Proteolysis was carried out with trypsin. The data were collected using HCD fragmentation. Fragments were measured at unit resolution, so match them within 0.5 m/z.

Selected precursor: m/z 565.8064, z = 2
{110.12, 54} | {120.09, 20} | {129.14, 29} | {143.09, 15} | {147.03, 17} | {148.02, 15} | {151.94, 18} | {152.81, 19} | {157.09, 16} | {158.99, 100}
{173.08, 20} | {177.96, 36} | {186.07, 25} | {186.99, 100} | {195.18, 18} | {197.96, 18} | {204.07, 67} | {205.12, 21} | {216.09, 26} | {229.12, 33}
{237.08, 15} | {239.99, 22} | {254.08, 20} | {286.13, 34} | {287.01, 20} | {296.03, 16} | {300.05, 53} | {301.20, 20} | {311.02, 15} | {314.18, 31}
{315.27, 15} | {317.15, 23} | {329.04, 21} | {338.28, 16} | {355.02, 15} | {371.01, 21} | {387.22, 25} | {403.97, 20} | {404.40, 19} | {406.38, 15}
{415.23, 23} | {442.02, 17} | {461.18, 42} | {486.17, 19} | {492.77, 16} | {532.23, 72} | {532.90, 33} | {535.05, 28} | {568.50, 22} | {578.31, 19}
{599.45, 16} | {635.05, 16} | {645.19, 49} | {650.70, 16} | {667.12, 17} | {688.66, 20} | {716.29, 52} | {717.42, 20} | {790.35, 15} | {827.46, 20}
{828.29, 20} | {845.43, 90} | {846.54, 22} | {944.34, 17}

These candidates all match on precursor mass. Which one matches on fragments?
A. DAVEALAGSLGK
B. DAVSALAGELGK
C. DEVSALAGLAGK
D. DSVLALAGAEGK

Answer: A
Looking at matched b and y ions, we get 15 for A, 7 for B, 3 for C and 10 for D.

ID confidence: 0.99
Fragment matches:
186.99,b2
158.99,a2
845.43,y9
532.23,y6
204.07,y2
716.29,y8
645.19,y7
461.18,y5
286.13,b3
186.07,y2-H2O
387.22,a4 or y4-NH3
317.15,y3
415.23,b4
846.54,y9 isotope
717.42,y8 isotope
486.17,b5
944.34,y10
147.03,y1